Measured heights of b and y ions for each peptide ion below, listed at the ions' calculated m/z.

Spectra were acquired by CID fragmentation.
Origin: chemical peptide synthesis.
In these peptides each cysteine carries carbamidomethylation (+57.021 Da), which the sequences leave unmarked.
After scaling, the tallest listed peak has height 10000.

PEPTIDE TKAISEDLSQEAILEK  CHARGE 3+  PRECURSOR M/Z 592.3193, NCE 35
  195.123 77 = y3 2+
  230.150 1068 = b2
  251.665 12 = y4 2+
  276.155 1956 = y2
  287.184 34 = y5 2+
  301.187 243 = b3
  315.676 109 = b6 2+
  351.705 147 = y6 2+
  373.190 465 = b7 2+
  389.239 7661 = y3
  414.271 4678 = b4
  415.735 5225 = y7 2+
  429.732 1886 = b8 2+
  459.251 6855 = y8 2+
  473.248 3162 = b9 2+
  501.303 782 = b5
  502.324 4910 = y4
  515.793 1794 = y9 2+
  537.277 3164 = b10 2+
  573.306 10000 = y10 2+
  573.361 10000 = y5
  601.799 2148 = b11 2+
  630.346 1582 = b6
  637.317 4939 = b12 2+
  637.827 4939 = y11 2+
  681.343 3523 = y12 2+
  693.859 5249 = b13 2+
  702.403 9458 = y6
  737.885 338 = y13 2+
  745.373 3508 = b7
  750.401 2869 = b14 2+
  773.404 1293 = y14 2+
  814.923 4517 = b15 2+
  830.462 6392 = y7
  837.451 114 = y15 2+
  858.457 4963 = b8
  917.494 5107 = y8
  945.489 2216 = b9
  1030.578 253 = y9
  1073.547 344 = b10
  1145.605 343 = y10
  1202.590 42 = b11
  1273.627 324 = b12
  1274.647 130 = y11
  1361.679 16 = y12
  1386.711 125 = b13
  1499.795 6 = b14

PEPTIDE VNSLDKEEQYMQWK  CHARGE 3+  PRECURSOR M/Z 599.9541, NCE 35
  214.119 991 = b2
  231.129 58 = y3 2+
  296.649 106 = y4 2+
  301.151 270 = b3
  329.182 29 = b6 2+
  333.192 297 = y2
  378.181 332 = y5 2+
  414.235 115 = b4
  442.210 310 = y6 2+
  458.225 342 = b8 2+
  461.251 531 = y3
  506.731 715 = y7 2+
  522.254 484 = b9 2+
  529.262 190 = b5
  592.291 1844 = y4
  603.786 5 = b10 2+
  635.300 384 = y9 2+
  657.357 125 = b6
  669.306 157 = b11 2+
  692.814 2101 = y10 2+
  733.335 259 = b12 2+
  749.356 2028 = y11 2+
  755.354 1708 = y5
  786.399 475 = b7
  792.872 10000 = y12 2+
  826.375 270 = b13 2+
  849.893 2202 = y13 2+
  883.413 358 = y6
  915.442 209 = b8
  1012.456 90 = y7
  1043.500 144 = b9
  1141.498 36 = y8
  1206.564 26 = b10

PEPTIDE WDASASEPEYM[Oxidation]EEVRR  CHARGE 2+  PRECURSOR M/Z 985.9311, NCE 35
  302.114 50 = b2
  331.220 28 = y2
  373.151 61 = b3
  430.288 295 = y3
  460.183 6 = b4
  531.220 98 = b5
  559.331 275 = y4
  564.261 8 = y8 2+
  612.788 675 = y9 2+
  618.252 61 = b6
  677.309 71 = y10 2+
  688.374 208 = y5
  720.825 154 = y11 2+
  747.294 316 = b7
  799.859 155 = y13 2+
  835.378 10000 = y14 2+
  835.409 10000 = y6
  844.347 25 = b8
  892.891 163 = y15 2+
  973.390 167 = b9
  998.472 290 = y7
  1127.515 7 = y8
  1136.453 47 = b10
  1224.568 487 = y9
  1283.489 9 = b11
  1353.610 26 = y10
  1412.531 57 = b12
  1440.642 20 = y11
  1511.679 7 = y12
  1541.574 122 = b13
  1796.743 153 = b15

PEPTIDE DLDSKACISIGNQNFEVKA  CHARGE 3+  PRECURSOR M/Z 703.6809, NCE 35
  218.150 921 = y2
  229.118 253 = b2
  280.140 70 = b5 2+
  297.168 138 = y5 2+
  317.218 548 = y3
  344.145 149 = b3
  354.190 68 = y6 2+
  395.674 104 = b7 2+
  418.219 137 = y7 2+
  431.177 115 = b4
  446.261 532 = y4
  452.216 241 = b8 2+
  475.241 377 = y8 2+
  495.732 332 = b9 2+
  552.274 581 = b10 2+
  559.272 491 = b5
  560.293 649 = y10 2+
  580.784 788 = b11 2+
  593.329 925 = y5
  603.809 715 = y11 2+
  630.309 595 = b6
  637.806 746 = b12 2+
  660.351 1087 = y12 2+
  707.372 62 = y6
  740.367 258 = y13 2+
  758.857 544 = b14 2+
  775.885 264 = y14 2+
  790.340 448 = b7
  832.391 1724 = b15 2+
  835.431 594 = y7
  839.933 425 = y15 2+
  883.449 611 = y16 2+
  896.912 806 = b16 2+
  903.424 1243 = b8
  940.962 2399 = y17 2+
  946.446 10000 = b17 2+
  949.474 736 = y8
  990.456 856 = b9
  997.504 102 = y18 2+
  1006.495 1777 = y9
  1010.494 366 = b18 2+
  1103.540 775 = b10
  1119.579 207 = y10
  1160.562 212 = b11
  1206.611 92 = y11
  1274.604 36 = b12
  1319.695 15 = y12
  1402.663 29 = b13
  1678.858 9 = y15
  1765.890 7 = y16

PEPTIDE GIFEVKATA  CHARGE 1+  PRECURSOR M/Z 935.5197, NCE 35
  318.181 217 = b3
  390.235 1066 = y4
  447.224 948 = b4
  489.303 751 = y5
  546.292 3193 = b5
  618.346 169 = y6
  674.387 887 = b6
  745.424 10000 = b7
  765.414 433 = y7
  846.472 7896 = b8

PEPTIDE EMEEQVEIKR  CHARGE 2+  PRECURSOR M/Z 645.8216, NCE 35
  261.090 1064 = b2
  303.214 3384 = y2
  322.708 16 = y5 2+
  386.737 1573 = y6 2+
  390.133 1050 = b3
  416.298 7852 = y3
  451.259 2532 = y7 2+
  515.780 5425 = y8 2+
  519.176 647 = b4
  545.341 10000 = y4
  581.300 6255 = y9 2+
  746.303 1236 = b6
  772.468 7002 = y6
  875.345 1203 = b7
  901.510 5908 = y7
  988.429 1401 = b8
  1030.553 4436 = y8
  1116.524 3372 = b9
  1161.593 56 = y9